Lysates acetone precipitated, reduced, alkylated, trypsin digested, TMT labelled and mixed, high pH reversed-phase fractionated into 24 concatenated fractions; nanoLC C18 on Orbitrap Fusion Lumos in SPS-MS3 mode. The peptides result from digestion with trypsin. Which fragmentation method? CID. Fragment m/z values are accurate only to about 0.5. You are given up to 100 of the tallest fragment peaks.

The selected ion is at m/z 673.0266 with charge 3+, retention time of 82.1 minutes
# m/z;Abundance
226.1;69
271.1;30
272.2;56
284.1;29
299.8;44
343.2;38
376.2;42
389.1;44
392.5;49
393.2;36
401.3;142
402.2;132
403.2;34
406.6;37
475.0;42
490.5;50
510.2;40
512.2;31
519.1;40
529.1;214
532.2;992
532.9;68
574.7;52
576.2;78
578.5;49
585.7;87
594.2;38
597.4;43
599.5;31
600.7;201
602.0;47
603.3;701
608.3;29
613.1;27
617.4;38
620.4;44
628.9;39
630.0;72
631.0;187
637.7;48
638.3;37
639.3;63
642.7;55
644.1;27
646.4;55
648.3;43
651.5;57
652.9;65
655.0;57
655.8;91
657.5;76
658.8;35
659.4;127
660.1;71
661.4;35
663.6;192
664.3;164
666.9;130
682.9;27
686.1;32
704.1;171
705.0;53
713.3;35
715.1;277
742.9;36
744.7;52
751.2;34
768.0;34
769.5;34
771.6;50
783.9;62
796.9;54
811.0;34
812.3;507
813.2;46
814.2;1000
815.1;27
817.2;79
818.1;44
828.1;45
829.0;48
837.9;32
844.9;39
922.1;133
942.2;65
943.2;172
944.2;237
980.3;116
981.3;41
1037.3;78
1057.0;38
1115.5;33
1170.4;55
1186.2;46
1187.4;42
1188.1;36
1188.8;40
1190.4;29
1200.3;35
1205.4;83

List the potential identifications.
- [+229.1629]-LWPWPQYIQTYHR: secure

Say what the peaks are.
{"y3": 475.0, "y7++": 490.5, "b2": 529.1, "y4": 576.2, "b7++": 600.7, "y9++": 603.3, "precursor-H2O+++": 666.9, "y5-H2O": 686.1, "y5": 704.1, "y5 isotope": 705.0, "y11++": 744.7, "b4": 812.3, "b4 isotope": 813.2, "y6": 817.2, "y6 isotope": 818.1, "b12++": 922.1, "y7": 980.3, "y7 isotope": 981.3, "y9": 1205.4}

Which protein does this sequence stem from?
Beta-hexosaminidase subunit alpha (Hexa, P29416), residues 23 to 35.